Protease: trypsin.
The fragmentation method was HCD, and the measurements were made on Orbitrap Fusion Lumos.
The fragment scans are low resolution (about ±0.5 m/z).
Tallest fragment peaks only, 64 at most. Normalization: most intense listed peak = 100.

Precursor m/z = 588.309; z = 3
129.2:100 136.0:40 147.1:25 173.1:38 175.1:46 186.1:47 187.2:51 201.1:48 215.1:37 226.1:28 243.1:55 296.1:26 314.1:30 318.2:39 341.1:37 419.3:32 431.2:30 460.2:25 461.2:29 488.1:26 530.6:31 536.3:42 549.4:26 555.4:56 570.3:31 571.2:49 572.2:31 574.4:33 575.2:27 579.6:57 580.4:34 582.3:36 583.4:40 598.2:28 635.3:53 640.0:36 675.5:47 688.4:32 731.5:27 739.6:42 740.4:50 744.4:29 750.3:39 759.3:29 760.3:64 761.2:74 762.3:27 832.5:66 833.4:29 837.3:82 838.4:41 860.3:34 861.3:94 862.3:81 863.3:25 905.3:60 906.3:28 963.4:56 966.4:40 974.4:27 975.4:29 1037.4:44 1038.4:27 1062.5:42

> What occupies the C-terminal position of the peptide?
Arginine [R].

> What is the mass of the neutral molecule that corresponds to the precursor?
Taking the proton mass 1.00728 off the m/z and then multiplying by 3 gives 1761.905 Da.

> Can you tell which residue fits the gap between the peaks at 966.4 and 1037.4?
The spacing of 71.0 matches alanine (A), whose residue mass is 71.0.

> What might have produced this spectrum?
* VGKEALQAESDGFQKR 99%

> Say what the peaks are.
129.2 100 a2
136.0 40 unknown
147.1 25 unknown
173.1 38 unknown
175.1 46 y1
186.1 47 unknown
187.2 51 unknown
201.1 48 unknown
215.1 37 unknown
226.1 28 unknown
243.1 55 b5(2+)
296.1 26 unknown
314.1 30 unknown
318.2 39 unknown
341.1 37 unknown
419.3 32 unknown
431.2 30 y3
460.2 25 unknown
461.2 29 unknown
488.1 26 unknown
530.6 31 unknown
536.3 42 y14(3+)
549.4 26 unknown
555.4 56 y15(3+)
570.3 31 unknown
571.2 49 unknown
572.2 31 unknown
574.4 33 unknown
575.2 27 unknown
579.6 57 unknown
580.4 34 unknown
582.3 36 parent-H2O(3+)
583.4 40 y10(2+)
598.2 28 b6
635.3 53 y5
640.0 36 y11(2+)
675.5 47 y12(2+)
688.4 32 unknown
731.5 27 unknown
739.6 42 y13(2+)
740.4 50 unknown
744.4 29 unknown
750.3 39 y6
759.3 29 unknown
760.3 64 unknown
761.2 74 unknown
762.3 27 unknown
832.5 66 y15(2+)
833.4 29 unknown
837.3 82 y7
838.4 41 y7 iso1
860.3 34 unknown
861.3 94 unknown
862.3 81 unknown
863.3 25 unknown
905.3 60 unknown
906.3 28 unknown
963.4 56 unknown
966.4 40 y8
974.4 27 unknown
975.4 29 unknown
1037.4 44 y9
1038.4 27 y9 iso1
1062.5 42 unknown

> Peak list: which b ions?
b5 and b6.